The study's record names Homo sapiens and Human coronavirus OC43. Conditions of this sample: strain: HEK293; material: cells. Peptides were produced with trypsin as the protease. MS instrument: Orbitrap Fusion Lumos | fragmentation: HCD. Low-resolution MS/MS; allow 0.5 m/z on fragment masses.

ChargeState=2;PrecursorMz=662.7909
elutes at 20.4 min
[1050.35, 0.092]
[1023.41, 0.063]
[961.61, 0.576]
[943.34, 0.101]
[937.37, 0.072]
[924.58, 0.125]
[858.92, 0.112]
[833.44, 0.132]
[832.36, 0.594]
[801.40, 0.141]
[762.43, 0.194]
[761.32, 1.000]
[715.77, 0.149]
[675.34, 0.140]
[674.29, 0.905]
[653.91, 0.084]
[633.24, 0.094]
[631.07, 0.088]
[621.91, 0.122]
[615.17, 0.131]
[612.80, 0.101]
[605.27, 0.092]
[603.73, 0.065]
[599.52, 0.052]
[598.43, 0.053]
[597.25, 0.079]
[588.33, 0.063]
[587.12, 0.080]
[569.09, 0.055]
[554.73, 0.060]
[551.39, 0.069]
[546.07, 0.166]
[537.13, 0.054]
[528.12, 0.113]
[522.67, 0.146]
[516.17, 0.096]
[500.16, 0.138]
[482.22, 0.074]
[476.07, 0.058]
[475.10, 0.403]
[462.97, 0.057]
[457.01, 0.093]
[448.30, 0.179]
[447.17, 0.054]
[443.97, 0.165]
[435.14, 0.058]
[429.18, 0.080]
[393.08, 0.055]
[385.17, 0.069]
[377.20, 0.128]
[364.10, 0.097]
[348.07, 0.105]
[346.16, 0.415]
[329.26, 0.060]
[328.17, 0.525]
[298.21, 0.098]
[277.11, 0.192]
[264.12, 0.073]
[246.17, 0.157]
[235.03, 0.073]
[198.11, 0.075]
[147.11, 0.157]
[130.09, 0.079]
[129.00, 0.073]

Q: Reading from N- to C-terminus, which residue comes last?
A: Lysine, K.

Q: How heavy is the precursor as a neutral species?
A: It is 1323.567 Da, since (m/z − 1.00728) × 2 gives that value.

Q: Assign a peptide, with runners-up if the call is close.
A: ESM[Oxidation]EASPEAMVK (prob. 99%)

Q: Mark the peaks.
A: 761.32 (y7) | 674.29 (y6) | 832.36 (y8) | 961.61 (y9) | 346.16 (b3-H2O) | 475.10 (b4-H2O) | 762.43 (y7 13C) | 448.30 (y4) | 546.07 (b5-H2O or y10-H2O++) | 246.17 (y2) | 147.11 (y1) | 675.34 (y6 13C) | 833.44 (y8 13C) | 377.20 (y3) | 943.34 (y9-H2O) | 364.10 (b3) | 633.24 (b6-H2O) | 653.91 (precursor-H2O++) | 130.09 (y1-NH3) | 129.00 (y1-H2O) | 554.73 (y10++) | 476.07 (b4-H2O 13C)

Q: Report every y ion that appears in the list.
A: y1, y2, y3, y4, y6, y7, y8, y9 and y10.

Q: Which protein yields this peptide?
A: MAP7 domain-containing protein 3 (MAP7D3, Q8IWC1, Homo sapiens), residues 436 to 447.

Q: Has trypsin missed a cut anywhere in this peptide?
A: There are none.

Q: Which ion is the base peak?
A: m/z 761.32 is assigned as y7, that is, the last 7 residues (SPEAMVK), charge 1+.